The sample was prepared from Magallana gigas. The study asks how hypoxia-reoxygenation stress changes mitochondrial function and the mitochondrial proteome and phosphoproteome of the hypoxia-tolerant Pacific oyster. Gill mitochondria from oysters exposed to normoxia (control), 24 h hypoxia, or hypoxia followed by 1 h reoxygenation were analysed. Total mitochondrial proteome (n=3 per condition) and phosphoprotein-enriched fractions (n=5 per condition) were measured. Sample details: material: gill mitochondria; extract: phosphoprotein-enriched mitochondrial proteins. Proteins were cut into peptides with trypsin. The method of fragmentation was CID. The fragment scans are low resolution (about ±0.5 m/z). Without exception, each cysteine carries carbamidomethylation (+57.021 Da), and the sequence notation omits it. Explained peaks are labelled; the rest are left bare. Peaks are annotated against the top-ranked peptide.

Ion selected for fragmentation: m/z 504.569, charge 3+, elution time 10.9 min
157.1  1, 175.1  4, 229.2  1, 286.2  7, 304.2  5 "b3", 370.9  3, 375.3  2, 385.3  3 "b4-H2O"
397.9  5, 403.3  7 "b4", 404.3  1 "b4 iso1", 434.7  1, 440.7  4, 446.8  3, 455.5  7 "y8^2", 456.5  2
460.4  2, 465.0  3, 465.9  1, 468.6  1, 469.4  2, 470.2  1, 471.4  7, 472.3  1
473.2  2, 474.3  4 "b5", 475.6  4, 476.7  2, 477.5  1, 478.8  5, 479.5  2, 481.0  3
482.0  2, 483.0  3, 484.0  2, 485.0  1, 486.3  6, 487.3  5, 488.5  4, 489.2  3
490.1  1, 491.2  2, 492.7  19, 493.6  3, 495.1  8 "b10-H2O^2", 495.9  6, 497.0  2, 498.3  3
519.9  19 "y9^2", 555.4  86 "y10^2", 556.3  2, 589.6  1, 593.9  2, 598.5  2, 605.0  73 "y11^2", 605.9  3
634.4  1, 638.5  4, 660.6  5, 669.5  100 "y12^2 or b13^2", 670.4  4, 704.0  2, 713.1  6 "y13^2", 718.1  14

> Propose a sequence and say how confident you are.
* SSEVAEDTSTSSRR 99%

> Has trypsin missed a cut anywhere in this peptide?
1, C-terminal to R13.

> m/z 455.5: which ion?
What appears at m/z 455.5 is y8^2, namely the last 8 residues (DTSTSSRR), charge 2+.